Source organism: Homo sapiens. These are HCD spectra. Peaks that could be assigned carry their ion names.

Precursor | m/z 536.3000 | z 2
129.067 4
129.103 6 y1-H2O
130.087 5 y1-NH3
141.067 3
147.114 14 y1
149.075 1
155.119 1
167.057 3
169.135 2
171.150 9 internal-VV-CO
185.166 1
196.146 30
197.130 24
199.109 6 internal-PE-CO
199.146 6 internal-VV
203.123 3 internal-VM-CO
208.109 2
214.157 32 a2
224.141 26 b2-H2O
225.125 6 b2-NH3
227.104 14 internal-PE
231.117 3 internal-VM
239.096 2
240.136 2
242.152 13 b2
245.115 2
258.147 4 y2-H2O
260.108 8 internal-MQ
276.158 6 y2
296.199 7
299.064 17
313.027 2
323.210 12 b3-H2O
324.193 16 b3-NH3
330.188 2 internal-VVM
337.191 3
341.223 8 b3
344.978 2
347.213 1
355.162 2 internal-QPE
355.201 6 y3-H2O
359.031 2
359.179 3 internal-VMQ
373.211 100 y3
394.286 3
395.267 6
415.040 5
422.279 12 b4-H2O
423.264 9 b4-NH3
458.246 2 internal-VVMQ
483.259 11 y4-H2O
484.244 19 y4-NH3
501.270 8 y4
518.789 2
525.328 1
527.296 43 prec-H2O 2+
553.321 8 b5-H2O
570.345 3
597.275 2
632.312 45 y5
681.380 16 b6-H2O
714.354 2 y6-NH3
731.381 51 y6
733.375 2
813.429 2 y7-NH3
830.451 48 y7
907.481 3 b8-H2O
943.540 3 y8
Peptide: QLVVMQPEK [99%]
Calculated monoisotopic mass: 1070.5794 Da; Cleavages seen: 8 of 8; Taxon: Homo sapiens